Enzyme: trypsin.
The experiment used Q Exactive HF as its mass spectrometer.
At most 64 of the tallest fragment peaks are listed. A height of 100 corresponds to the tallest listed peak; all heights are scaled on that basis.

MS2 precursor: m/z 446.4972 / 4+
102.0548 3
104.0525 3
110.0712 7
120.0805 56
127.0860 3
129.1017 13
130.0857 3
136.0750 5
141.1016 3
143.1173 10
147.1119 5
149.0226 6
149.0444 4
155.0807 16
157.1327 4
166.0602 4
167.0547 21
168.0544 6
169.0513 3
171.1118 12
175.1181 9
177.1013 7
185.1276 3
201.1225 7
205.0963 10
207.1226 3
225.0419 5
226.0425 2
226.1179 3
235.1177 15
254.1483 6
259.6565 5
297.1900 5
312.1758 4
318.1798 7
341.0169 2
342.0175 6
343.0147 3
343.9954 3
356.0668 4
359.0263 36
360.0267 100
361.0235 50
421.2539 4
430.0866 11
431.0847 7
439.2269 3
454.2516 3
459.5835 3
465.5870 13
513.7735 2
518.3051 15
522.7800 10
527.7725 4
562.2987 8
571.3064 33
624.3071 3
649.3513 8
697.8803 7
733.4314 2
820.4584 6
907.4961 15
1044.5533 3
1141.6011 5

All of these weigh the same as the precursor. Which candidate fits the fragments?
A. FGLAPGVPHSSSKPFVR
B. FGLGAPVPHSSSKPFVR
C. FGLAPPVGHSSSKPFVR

It is A, FGLAPGVPHSSSKPFVR.

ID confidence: almost certain
Labelled peaks: 110.0712 is imm. H; 120.0805 is imm. F; 175.1181 is y(1); 177.1013 is a(2); 205.0963 is b(2); 226.1179 is internal APG; 254.1483 is internal PGV; 259.6565 is y(4)(2+); 318.1798 is b(3); 421.2539 is y(3); 454.2516 is y(8)(2+); 465.5870 is y(13)(3+); 513.7735 is y(9)-H2O(2+); 518.3051 is y(4); 522.7800 is y(9)(2+); 562.2987 is y(10)-H2O(2+); 571.3064 is y(10)(2+); 624.3071 is internal PHSSSK; 649.3513 is y(12)(2+); 697.8803 is y(13)(2+); 733.4314 is y(6); 820.4584 is y(7); 907.4961 is y(8); 1044.5533 is y(9); 1141.6011 is y(10)